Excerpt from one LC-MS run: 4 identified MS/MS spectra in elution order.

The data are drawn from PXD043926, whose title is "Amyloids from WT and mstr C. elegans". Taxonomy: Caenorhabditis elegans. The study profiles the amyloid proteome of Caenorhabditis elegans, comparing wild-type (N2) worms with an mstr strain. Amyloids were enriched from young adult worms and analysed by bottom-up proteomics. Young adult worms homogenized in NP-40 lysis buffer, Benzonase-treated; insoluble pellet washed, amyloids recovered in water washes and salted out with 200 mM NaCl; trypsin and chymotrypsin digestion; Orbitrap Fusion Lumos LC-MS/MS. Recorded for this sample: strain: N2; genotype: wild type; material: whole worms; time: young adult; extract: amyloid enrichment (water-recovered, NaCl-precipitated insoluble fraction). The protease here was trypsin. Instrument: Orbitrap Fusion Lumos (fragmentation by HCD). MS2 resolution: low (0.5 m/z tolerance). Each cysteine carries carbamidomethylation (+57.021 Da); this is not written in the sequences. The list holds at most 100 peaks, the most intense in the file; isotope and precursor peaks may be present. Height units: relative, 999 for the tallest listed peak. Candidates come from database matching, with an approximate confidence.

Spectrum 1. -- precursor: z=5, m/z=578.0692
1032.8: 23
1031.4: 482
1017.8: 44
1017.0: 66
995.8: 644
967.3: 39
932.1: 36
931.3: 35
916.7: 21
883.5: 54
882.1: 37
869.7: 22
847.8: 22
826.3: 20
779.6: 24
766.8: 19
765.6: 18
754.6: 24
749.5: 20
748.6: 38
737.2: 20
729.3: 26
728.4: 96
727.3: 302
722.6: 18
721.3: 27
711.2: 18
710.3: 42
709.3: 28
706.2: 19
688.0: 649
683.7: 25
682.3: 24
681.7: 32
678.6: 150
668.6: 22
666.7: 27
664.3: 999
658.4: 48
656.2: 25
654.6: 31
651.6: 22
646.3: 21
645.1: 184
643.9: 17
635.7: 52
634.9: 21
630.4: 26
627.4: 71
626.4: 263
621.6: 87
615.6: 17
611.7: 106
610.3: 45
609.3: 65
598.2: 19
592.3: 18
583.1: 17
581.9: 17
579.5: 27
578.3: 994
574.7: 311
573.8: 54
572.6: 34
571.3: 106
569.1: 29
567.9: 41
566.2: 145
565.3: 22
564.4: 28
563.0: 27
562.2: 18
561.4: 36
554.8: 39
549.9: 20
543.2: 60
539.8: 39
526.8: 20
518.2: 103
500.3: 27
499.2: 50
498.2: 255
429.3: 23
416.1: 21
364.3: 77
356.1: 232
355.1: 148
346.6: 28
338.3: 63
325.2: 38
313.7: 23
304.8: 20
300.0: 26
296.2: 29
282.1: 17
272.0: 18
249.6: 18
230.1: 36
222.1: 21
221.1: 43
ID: TGHHNMYREYRDTTVAGAVTQCYR
Posterior probability: 0.99
Theoretical neutral mass: 2885.3086 Da
Error: +0.4 ppm
Taxon: Caenorhabditis elegans
Ion assignments: b(3) = 296.2 | y(2) = 338.3 | y(3) = 498.2 | y(3) iso1 = 499.2 | parent-H2O^5 = 574.7 | b(15)+++ = 621.6 | y(4) = 626.4 | y(4) iso1 = 627.4 | b(16)+++ or b(10)++ = 645.1 | y(12)++ or b(17)+++ = 664.3 | b(6) = 678.6 | b(18)+++ = 688.0 | y(5) = 727.3 | y(5) iso1 = 728.4 | b(17)++ = 995.8 | b(18)++ = 1031.4

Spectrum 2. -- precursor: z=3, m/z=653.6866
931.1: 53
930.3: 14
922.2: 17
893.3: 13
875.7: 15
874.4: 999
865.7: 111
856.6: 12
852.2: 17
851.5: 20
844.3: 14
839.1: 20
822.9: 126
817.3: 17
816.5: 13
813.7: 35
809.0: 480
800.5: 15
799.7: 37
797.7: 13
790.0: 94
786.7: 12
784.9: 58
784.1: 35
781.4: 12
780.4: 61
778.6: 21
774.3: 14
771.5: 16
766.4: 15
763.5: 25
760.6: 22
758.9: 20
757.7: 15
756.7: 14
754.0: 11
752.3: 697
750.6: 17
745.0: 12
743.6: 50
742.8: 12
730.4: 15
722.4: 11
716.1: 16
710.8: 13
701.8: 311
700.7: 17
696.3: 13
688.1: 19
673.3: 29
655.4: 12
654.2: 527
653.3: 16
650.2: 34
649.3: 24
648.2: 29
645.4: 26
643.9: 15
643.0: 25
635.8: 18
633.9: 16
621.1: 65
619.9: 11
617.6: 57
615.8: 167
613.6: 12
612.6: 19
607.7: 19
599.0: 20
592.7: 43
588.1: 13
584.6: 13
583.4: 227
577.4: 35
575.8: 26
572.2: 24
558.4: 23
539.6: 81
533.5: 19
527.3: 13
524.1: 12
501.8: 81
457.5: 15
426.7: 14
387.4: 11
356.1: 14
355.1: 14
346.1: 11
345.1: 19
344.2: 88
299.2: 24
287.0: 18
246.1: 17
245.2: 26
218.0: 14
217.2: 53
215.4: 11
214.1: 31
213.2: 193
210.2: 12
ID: VIMITGDNKNTAEAIGRR
Posterior probability: 0.99
Theoretical neutral mass: 1958.0367 Da
Error: +0.6 ppm
Taxon: Caenorhabditis elegans
Ion assignments: y(4) = 501.8 | y(15)+++ = 539.6 | y(16)+++ = 583.4 | y(11)++ or b(6) = 615.8 | y(12)++ = 673.3 | y(6) or y(13)++ = 701.8 | y(14)++ = 752.3 | y(16)++ = 874.4

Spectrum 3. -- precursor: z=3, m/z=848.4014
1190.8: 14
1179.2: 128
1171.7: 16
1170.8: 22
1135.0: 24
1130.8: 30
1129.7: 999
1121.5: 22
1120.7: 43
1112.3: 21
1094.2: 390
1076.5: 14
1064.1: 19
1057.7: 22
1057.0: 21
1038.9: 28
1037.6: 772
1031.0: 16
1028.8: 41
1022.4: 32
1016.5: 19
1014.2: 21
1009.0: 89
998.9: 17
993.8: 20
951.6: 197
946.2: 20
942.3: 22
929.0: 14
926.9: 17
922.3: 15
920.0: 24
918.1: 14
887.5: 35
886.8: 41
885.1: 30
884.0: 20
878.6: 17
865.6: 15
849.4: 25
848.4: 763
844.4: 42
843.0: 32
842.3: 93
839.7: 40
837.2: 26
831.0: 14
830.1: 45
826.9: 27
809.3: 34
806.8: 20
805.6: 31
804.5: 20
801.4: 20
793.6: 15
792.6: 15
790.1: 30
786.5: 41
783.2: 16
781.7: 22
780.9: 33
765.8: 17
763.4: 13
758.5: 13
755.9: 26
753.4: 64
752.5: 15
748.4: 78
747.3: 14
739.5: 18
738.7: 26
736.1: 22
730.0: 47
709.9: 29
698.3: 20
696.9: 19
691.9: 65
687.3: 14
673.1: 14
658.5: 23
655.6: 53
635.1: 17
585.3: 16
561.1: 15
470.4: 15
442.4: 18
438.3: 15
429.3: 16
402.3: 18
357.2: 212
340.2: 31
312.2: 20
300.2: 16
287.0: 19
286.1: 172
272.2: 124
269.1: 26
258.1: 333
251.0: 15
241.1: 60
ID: WVAIGDENYGEGSSREHAALEPR
Posterior probability: 0.99
Theoretical neutral mass: 2542.1837 Da
Error: -0.5 ppm
Taxon: Caenorhabditis elegans
Ion assignments: a(2) = 258.1 | y(2) = 272.2 | b(2) = 286.1 | b(3) = 357.2 | y(12)++ = 655.6 | y(14)++ = 748.4 | y(15)++ = 830.1 | parent-H2O+++ = 842.3 | y(17)++ = 951.6 | y(18)++ = 1009.0 | y(19)++ = 1037.6 | y(20)++ = 1094.2 | y(21)++ = 1129.7 | y(22)++ = 1179.2

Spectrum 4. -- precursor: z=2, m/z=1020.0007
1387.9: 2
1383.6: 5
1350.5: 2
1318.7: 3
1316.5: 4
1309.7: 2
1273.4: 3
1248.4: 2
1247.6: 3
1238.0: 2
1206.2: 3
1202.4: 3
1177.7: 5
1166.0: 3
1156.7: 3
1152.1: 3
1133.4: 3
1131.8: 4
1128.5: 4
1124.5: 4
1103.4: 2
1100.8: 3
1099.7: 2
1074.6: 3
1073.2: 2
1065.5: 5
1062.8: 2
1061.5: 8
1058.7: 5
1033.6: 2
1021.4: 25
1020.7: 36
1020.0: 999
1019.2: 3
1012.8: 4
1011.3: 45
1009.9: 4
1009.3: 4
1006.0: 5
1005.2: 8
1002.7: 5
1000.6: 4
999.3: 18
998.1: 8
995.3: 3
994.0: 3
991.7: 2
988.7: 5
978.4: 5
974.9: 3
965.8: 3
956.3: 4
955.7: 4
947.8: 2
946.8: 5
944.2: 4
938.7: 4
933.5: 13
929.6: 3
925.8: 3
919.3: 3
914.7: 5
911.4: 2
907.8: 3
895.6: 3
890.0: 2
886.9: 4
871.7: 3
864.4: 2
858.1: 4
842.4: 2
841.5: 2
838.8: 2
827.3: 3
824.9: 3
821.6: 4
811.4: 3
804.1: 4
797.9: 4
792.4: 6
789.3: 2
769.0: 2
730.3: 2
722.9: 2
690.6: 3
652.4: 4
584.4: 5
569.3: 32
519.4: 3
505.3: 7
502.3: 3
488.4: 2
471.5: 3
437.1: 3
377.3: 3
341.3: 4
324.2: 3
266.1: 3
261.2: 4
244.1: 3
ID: ALRLDSGNFSWASEQTTR
Posterior probability: 0.99
Theoretical neutral mass: 2037.9868 Da
Error: +0.0 ppm
Taxon: Caenorhabditis elegans
Ion assignments: b(3)-NH3 = 324.2 | b(3) = 341.3 | y(3) = 377.3 | y(4) = 505.3 | b(5) = 569.3 | y(7) = 792.4 | y(8) = 978.4 | parent-H2O++ = 1011.3 | b(10) = 1061.5 | y(9) = 1065.5 | b(11) = 1247.6 | y(11)-NH3 = 1309.7 | b(12) = 1318.7 | y(12) = 1383.6